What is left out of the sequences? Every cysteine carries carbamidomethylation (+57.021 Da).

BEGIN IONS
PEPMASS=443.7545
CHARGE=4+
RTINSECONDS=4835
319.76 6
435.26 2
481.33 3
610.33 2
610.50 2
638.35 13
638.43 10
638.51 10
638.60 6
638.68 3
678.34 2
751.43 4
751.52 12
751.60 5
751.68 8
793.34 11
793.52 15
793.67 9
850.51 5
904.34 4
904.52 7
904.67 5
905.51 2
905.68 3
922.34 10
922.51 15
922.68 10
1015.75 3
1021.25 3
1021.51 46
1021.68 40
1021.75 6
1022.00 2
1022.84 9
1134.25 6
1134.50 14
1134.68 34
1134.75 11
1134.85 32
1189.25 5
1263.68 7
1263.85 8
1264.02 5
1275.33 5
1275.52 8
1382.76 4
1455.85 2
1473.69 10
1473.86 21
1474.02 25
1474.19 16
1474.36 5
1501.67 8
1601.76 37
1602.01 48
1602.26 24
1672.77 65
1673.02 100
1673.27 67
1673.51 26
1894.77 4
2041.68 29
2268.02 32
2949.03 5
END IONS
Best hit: VAKPLEIVEDKDFLR, very strong, 99%
PTMs: none | Formula: C81H134N20O24 | Error: +0.5 ppm | Bond coverage: 10 of 14 | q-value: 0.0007 | From protein: Energy-coupling factor transporter ATP-binding protein EcfA1 (ecfA1, Q6MSQ1) | Position in protein: 355-369
Fragment ions: 1673.02 -> y14 | 1602.01 -> y13 | 1021.51 -> y8 | 1134.68 -> y9 | 1474.02 -> y12 | 793.52 -> y6 | 922.51 -> y7 | 638.35 -> b6 | 751.52 -> b7 | 1263.85 -> y10 | 904.52 -> y7-H2O | 319.76 -> b6++ | 850.51 -> b8 | 1455.85 -> y12-H2O | 610.50 -> a6 | 678.34 -> y5 | 435.26 -> y3

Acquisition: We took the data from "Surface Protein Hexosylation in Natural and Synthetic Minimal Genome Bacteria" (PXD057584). Species listed for the study: Mycoplasmoides genitalium G37 and Mycoplasma mycoides subsp. capri str. GM12. The sample: strain: JCVI-Syn3A; material: membrane-enriched cell fraction; genotype: synthetic minimal genome; medium: SP4 medium with 3 mg/mL maltose; time: stationary phase; extract: trypsin/Lys-C digest, C18 cleanup. Digest: trypsin. Instrument: LTQ Orbitrap Velos Pro. Fragment masses are of low resolution, good to about 0.5 m/z.